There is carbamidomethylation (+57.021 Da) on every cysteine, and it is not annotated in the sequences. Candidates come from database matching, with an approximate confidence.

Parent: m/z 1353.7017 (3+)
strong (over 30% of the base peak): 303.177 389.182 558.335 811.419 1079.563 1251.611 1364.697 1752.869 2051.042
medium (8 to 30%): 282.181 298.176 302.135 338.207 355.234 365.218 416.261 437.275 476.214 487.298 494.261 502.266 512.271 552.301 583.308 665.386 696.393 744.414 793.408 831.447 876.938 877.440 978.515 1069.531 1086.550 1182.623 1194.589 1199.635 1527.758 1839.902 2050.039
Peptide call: QLLVDLSEMGIPLATEALDPISPQYIGDTFSWAAIGAR, probability 0.90
Mods: none | Elemental formula: C184H288N44O57S | Calculated mass: 4058.0711 Da | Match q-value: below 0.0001 | Organism: Aliivibrio salmonicida | Measured neutral mass: 4058.083 Da
Peak assignments: y3 +GAR (303.177) | y4 +I (416.261) | y5 +A (487.298) | y6 +A (558.335) | y7 +W (744.414) | y8 +S (831.447) | y9 +F (978.515) | y10 +T (1079.563) | y11 +D (1194.589) | y12 +G (1251.611) | y13 +I (1364.697) | y14 +Y (1527.758) | y16 +PQ (1752.869) | y16 2+ (876.938) | y17 +S (1839.902) | y19 +PI (2050.039) | b3 +QLL (355.234) | b10 (1086.550) | b11 +I (1199.635) | b3-NH3 (338.207) | b4-NH3 (437.275) | b5-NH3 (552.301) | b6-NH3 (665.386) | b10-NH3 (1069.531) | int(PLA) (282.181) | int(PIS) (298.176) | int(ATE) (302.135) | int(PQY) (389.182) | int(SPQY) (476.214) | int(PQYI) (502.266) | int(PLATE) (512.271) | int(PLATEA) (583.308) | y16 2+ iso1 (877.440) | y19 iso1 (2051.042)

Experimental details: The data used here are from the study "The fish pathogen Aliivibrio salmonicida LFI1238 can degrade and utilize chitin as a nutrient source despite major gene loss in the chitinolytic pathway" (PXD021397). The material is from Aliivibrio salmonicida LFI1238. The sample: strain: LFI1238; medium: minimal medium with 1% beta-chitin as sole carbon source; time: mid-exponential phase. The protease used was trypsin. Acquisition details: instrument Q Exactive, fragmentation HCD.